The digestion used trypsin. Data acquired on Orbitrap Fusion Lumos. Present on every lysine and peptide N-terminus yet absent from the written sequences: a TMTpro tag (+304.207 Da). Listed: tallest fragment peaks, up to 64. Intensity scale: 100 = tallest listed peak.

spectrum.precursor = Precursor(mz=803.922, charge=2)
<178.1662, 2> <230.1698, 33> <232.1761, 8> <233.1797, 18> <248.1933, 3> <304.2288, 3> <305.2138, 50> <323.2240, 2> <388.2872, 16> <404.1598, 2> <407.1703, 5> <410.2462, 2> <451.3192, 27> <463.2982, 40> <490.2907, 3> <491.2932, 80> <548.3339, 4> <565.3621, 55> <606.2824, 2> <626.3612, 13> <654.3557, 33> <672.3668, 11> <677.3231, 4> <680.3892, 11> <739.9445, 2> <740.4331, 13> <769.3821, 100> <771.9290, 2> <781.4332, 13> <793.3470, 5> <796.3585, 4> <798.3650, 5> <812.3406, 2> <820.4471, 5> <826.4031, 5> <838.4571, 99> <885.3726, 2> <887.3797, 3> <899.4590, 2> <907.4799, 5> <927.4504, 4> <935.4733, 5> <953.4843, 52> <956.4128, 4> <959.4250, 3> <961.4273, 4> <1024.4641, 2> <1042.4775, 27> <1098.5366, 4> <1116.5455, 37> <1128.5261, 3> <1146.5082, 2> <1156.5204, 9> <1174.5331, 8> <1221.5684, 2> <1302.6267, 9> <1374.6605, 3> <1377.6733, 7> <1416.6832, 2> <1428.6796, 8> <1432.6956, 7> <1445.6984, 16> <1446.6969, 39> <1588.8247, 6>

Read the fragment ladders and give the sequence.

The precursor is at m/z 803.922, its charge is 2+, and its neutral mass is 1605.829 Da.

Start at 19.018 (water plus a proton) and follow the y series from the C-terminus:
y1 451.3192: +432.3014 = K(+304.21)
y2 565.3621: +114.0429 = N
y3 680.3892: +115.0271 = D
y4 781.4332: +101.0440 = T
y5 838.4571: +57.0239 = G
y6 953.4843: +115.0272 = perhaps D
y7 1116.5455: +163.0612 = Y
Step from the final y ion to the whole peptide (MH+): 490.29 = W with the terminal +304.21

b ions in order from the N-terminus, measured from a proton (1.007):
b1 491.2932: +490.2859 = W with the terminal +304.21
b2 654.3557: +163.0625 = Y
b3 769.3821: +115.0264 = perhaps D
b4 826.4031: +57.0210 = G
b5 927.4504: +101.0473 = T
b6 1042.4775: +115.0271 = D
b7 1156.5204: +114.0429 = N
What is left from the last b ion to MH+ less water: 432.31 = K(+304.21)

The steps fix WY(115.0264 Da)GTDNK, where a mass stands for residues that they leave open.

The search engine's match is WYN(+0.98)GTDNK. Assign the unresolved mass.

N(+0.98) accounts for the 115.0264 gap (calc. 115.027).
Calculated mass 1605.828 Da; observed 1605.829 Da.

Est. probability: 0.99
Peak assignments: 305.2138 (cleaved tag); 451.3192 (y1); 463.2982 (a1); 491.2932 (b1); 548.3339 (y2-NH3); 565.3621 (y2); 626.3612 (a2); 654.3557 (b2); 680.3892 (y3); 769.3821 (b3); 781.4332 (y4); 820.4471 (y5-H2O); 826.4031 (b4); 838.4571 (y5); 899.4590 (a5); 927.4504 (b5); 935.4733 (y6-H2O); 953.4843 (y6); 1024.4641 (b6-H2O); 1042.4775 (b6); 1098.5366 (y7-H2O); 1116.5455 (y7); 1128.5261 (a7); 1156.5204 (b7)